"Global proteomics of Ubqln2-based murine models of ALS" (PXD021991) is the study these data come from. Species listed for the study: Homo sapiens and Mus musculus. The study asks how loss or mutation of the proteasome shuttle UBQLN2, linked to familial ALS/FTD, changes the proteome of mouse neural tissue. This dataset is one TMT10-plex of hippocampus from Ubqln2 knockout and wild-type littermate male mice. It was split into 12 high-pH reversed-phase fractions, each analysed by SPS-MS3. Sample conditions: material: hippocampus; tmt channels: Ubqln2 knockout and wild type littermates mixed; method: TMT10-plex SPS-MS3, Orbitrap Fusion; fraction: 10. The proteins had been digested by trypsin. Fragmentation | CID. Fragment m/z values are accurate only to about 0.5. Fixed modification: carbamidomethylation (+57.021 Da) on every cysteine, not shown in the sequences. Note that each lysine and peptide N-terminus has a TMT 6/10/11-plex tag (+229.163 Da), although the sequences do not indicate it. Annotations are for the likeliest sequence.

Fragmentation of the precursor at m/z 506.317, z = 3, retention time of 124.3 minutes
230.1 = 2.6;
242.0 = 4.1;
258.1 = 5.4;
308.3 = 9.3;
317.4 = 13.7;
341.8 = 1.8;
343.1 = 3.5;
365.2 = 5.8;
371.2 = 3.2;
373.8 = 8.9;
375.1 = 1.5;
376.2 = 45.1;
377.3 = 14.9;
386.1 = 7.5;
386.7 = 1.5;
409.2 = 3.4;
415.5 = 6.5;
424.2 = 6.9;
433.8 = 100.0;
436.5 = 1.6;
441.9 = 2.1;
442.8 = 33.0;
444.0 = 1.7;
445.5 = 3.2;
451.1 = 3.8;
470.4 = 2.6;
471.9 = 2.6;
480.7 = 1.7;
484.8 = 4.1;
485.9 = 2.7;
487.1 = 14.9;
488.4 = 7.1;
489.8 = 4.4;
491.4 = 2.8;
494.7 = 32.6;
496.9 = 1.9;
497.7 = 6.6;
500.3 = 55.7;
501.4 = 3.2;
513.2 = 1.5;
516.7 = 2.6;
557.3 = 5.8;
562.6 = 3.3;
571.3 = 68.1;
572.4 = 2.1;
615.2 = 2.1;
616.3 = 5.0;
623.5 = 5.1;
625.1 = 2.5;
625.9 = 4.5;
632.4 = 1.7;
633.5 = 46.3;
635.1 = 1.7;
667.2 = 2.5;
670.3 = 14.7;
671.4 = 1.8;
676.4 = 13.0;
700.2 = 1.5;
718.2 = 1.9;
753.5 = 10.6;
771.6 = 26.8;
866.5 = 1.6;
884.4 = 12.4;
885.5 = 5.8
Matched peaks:
433.8 → b6-H2O++
571.3 → b8++
500.3 → p-H2O+++
633.5 → y3
376.2 → y1
442.8 → b6++
771.6 → b5
377.3 → y1 13C
487.1 → y2-H2O
670.3 → b4
317.4 → y3++
884.4 → b6
753.5 → b5-H2O
373.8 → y4++
424.2 → y5++
885.5 → b6 13C
557.3 → b3
671.4 → b4 13C
Best hit: DVILTLQEK, 99%
Calculated monoisotopic mass: 1515.9278 Da | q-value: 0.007 | Residues whose order the peaks leave open: D1-I3, Q7-E8